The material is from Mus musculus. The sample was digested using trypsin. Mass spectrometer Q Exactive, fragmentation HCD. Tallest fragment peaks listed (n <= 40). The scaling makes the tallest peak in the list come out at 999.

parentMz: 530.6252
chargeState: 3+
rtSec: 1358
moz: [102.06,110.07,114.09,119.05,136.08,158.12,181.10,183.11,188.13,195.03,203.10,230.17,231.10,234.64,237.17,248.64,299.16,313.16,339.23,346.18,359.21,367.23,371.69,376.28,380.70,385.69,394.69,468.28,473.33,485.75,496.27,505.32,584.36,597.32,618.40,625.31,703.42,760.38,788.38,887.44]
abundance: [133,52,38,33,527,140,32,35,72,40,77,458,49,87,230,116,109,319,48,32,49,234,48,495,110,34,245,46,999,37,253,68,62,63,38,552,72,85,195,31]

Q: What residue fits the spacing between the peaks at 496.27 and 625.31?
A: Delta = 129.04; match: glutamate (E) (residue mass 129.04).

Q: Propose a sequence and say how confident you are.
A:
1. [TMT6plex]-HEEYVTEPK[TMT6plex] (prob. 99%)

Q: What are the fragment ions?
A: 102.06 -> imm. E, 110.07 -> imm. H, 136.08 -> imm. Y, 203.10 -> int(TE-CO), 230.17 -> tag ion, 231.10 -> int(TE), 237.17 -> y2 2+, 248.64 -> b2 2+, 313.16 -> b3 2+, 339.23 -> a1, 367.23 -> b1, 376.28 -> y1, 385.69 -> b4-H2O 2+, 394.69 -> b4 2+, 468.28 -> a2, 473.33 -> y2, 485.75 -> b6-H2O 2+, 496.27 -> b2, 584.36 -> y3-H2O, 597.32 -> a3, 625.31 -> b3, 703.42 -> y4, 760.38 -> a4, 788.38 -> b4, 887.44 -> b5

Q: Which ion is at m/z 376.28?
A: Ion: y1. m/z: 376.28. Corresponds to the last residue (K), charge 1+.

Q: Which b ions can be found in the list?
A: b1, b2, b3, b4 and b5.

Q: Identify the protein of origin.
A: Titin (Ttn, A2ASS6), residues 10656 to 10664.